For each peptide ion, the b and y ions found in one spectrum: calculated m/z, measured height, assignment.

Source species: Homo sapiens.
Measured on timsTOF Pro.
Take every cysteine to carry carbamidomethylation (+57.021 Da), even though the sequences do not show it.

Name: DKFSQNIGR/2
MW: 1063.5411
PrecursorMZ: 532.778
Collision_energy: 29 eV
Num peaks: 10
232.140 19 y2
244.129 32 b2
345.224 27 y3
391.198 22 b3
459.267 46 y4
478.230 22 b4
587.326 28 y5
674.358 100 y6
821.426 41 y7
833.415 19 b7

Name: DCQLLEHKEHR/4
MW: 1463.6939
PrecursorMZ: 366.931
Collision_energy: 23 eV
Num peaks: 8
276.065 72 b2
285.161 100 y4(2+)
312.178 68 y2
353.691 98 y5(2+)
441.220 69 y3
474.754 46 y7(2+)
569.315 70 y4
835.417 81 y6

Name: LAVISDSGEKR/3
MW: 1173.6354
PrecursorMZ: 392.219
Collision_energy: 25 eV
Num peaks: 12
303.214 52 y2
346.172 26 y6(2+)
389.688 65 y7(2+)
432.257 33 y3
446.230 67 y8(2+)
489.278 44 y4
495.764 38 y9(2+)
531.283 35 y10(2+)
576.310 100 y5
691.337 36 y6
778.369 51 y7
891.453 47 y8

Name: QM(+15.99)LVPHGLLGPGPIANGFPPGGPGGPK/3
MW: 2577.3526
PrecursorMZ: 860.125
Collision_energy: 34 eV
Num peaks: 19
488.254 17 b4
503.281 28 b9(2+)
512.283 25 y6
569.304 21 y7
608.829 21 b12(2+)
657.355 33 b13(2+)
666.357 17 y8
749.416 23 b15(2+)
763.410 100 y9
806.437 33 b16(2+)
834.948 28 b17(2+)
908.482 38 b18(2+)
910.478 24 y10
957.009 9 b19(2+)
967.500 27 y11
1062.557 19 b22(2+)
1062.576 27 b10
1152.580 28 y13
1265.664 17 y14

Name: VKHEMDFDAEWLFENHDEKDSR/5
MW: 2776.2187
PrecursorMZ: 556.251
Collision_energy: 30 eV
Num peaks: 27
262.151 100 y2
375.175 71 y6(2+)
377.178 25 y3
443.704 74 y7(2+)
444.208 74 b7(2+)
494.272 23 b4
500.726 95 y8(2+)
501.721 38 b8(2+)
505.273 23 y4
537.240 71 b9(2+)
565.247 65 y9(2+)
601.761 41 b10(2+)
625.313 40 b5
634.315 50 y5
638.781 65 y10(2+)
695.323 75 y11(2+)
740.340 34 b6
749.342 77 y6
751.343 38 b12(2+)
886.401 36 y7
887.408 73 b7
888.403 39 y14(2+)
889.398 44 b14(2+)
1000.444 34 y8
1002.435 49 b8
1073.472 13 b9
1129.487 32 y9

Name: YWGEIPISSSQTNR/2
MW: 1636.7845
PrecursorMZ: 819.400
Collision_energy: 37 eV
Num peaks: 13
350.150 38 b2
407.171 60 b3
536.214 66 b4
649.298 57 b5
692.332 22 y6
779.364 55 y7
859.435 16 b7
892.448 36 y8
946.467 7 b8
989.501 100 y9
1102.585 46 y10
1231.628 59 y11
1288.649 50 y12

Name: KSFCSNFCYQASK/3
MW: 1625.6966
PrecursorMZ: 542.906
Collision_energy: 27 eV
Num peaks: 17
234.145 30 y2
262.120 27 b4(2+)
305.182 25 y3
305.636 36 b5(2+)
363.203 34 b3
433.241 36 y4
436.192 51 b7(2+)
452.205 49 y7(2+)
523.233 40 b4
552.743 23 y9(2+)
596.304 100 y5
610.265 13 b5
724.308 28 b6
756.334 64 y6
871.377 18 b7
903.403 20 y7
1031.407 25 b8

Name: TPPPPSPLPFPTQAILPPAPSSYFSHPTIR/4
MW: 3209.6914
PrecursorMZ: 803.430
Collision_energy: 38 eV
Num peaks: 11
486.303 73 y4
623.362 25 y5
646.325 100 y11(2+)
710.394 41 y6
778.896 92 y14(2+)
787.435 19 b8
857.463 35 y7
1031.556 18 b10
1042.052 29 y19(2+)
1107.558 27 y9
1357.715 44 b13